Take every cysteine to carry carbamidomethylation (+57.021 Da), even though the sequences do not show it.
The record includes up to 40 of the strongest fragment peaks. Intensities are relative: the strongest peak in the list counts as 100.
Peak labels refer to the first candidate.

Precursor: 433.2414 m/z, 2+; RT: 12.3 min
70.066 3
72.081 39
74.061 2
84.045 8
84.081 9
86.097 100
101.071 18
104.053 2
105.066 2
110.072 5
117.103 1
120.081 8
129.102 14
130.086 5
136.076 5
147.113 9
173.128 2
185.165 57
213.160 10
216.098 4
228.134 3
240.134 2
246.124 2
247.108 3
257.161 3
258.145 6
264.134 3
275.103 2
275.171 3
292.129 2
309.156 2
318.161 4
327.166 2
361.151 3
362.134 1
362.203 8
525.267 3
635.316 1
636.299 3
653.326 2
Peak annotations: 86.097 L/I immonium, 185.165 a(2)+, 72.081 V immonium, 101.071 Q immonium, 129.102 y(1)-H2O+, 213.160 b(2)+, 84.081 K-NH3 immonium, 147.113 y(1)+, 84.045 Q-NH3 immonium, 362.203 y(3)+, 258.145 y(2)-NH3+, 130.086 y(1)-NH3+, 136.076 Y immonium, 216.098 internal SQ, 318.161 y(5)-H2O++, 228.134 internal VQ, 636.299 y(5)-NH3+, 275.171 y(2)+, 525.267 y(4)+, 264.134 internal QY-CO, 257.161 y(2)-H2O+, 653.326 y(5)+, 292.129 internal QY, 327.166 y(5)++, 635.316 y(5)-H2O+
Peptide call: LVQYSQK
Match probability: 0.90
Modifications: none; Molecular formula: C39H64N10O12; Monoisotopic mass: 864.4705 Da; Precursor mass error: -2.6 ppm; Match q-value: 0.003; Measured neutral mass: 864.468 Da; Order taken from the database: L1-V2

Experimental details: Digest: trypsin. Data were collected with HCD fragmentation on Q Exactive.